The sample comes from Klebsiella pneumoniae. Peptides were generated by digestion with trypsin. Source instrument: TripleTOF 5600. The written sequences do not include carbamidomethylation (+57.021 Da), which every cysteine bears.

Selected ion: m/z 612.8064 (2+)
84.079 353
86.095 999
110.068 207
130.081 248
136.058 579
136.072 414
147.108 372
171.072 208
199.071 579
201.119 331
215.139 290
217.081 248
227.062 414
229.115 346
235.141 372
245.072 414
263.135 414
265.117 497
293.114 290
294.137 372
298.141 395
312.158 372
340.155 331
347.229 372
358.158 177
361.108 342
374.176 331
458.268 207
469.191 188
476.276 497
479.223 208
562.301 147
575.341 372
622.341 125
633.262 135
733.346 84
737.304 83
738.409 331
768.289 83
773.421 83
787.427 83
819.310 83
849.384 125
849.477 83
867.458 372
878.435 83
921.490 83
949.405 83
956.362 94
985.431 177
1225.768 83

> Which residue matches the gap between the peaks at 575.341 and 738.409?
The interval measures 163.068 and matches tyrosine (Y), residue mass 163.063.

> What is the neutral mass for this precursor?
1223.598 Da, which is the difference m/z − 1.00728 multiplied by 2.

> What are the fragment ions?
347.229 [y3+ +SIK]; 476.276 [y4+ +E]; 575.341 [y5+ +V]; 738.409 [y6+ +Y]; 867.458 [y7+ +E]; 358.158 [b3+ +EDI]; 458.268 [y4-H2O+]; 227.062 [b2-H2O+]; 340.155 [b3-H2O+]; 469.191 [b4-H2O+]; 217.081 [a2+]; 86.095 [imm. L/I]

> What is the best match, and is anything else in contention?
EDIEYVESIK
Estimated confidence: 99%

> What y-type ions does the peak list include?
y3, y4, y5, y6 and y7.

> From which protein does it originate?
Glutamine--tRNA ligase (glnS, A6T6C3), residues 74 to 83.

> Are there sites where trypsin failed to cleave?
None present.

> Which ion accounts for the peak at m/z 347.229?
mz=347.229; ion=y3+; description=the last 3 residues (SIK), charge 1+